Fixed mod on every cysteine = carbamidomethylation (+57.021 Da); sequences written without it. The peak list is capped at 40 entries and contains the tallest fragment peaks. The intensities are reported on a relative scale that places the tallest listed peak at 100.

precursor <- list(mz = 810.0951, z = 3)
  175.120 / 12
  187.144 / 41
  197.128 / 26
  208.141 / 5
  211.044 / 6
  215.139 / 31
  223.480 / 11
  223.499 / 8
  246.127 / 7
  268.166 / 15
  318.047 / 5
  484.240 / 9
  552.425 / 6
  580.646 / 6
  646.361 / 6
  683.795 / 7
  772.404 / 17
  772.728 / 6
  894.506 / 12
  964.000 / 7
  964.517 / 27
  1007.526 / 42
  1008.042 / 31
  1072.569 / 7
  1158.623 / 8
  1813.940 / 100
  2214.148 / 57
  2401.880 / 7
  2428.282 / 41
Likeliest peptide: ITAESLGKTFEELDRLVTSYR, probability 0.90
PTMs: none; Intensity explained: 66%; Cleavages seen: 7 of 20; Protein's organism: Nitrososphaera viennensis
Peaks accounted for: 175.12 -> y1, 894.51 -> y7, 1813.94 -> y15, 964.00 -> y16^2, 1007.53 -> y17^2, 2214.15 -> y19, 772.40 -> y20^3, 215.14 -> b2, 197.13 -> b2-H2O, 268.17 -> b3-H2O, 484.24 -> b5-H2O, 187.14 -> a2

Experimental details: Taxon: Nitrososphaera viennensis EN76. Sample conditions: strain: EN76; material: cells; treatment: copper limitation (TETA chelator); time: 13 days; extract: TRIzol protein extract. Digestion protease: trypsin. The peptides were measured on Q Exactive Plus. Charge deconvolution was applied to those fragments whose charge was readable.